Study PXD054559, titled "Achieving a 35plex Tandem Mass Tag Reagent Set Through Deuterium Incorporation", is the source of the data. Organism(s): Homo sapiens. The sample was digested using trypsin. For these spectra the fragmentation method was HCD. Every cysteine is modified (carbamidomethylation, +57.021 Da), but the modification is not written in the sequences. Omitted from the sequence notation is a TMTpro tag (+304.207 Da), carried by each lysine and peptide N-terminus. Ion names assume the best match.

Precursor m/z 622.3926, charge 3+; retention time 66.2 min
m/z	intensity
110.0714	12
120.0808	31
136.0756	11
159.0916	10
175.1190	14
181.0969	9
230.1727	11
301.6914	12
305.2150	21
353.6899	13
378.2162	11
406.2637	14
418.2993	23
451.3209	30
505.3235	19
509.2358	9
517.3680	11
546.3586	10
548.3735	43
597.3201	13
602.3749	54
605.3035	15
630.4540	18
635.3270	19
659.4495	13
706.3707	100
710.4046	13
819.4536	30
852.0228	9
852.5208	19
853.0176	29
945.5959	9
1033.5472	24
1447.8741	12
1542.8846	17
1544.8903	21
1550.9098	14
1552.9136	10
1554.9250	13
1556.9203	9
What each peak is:
451.3209 y1
548.3735 y2
1447.8741 y10
418.2993 b1
546.3586 b3
120.0808 imm. F
305.2150 cleaved tag
Candidate sequences:
1) LAGIINFQRPK [0.99]
Monoisotopic mass: 1864.1544 Da
Precursor error: +0.9 ppm
Matched intensity: 22%
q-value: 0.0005
Residues whose order the peaks leave open: A2-G3, I4-R9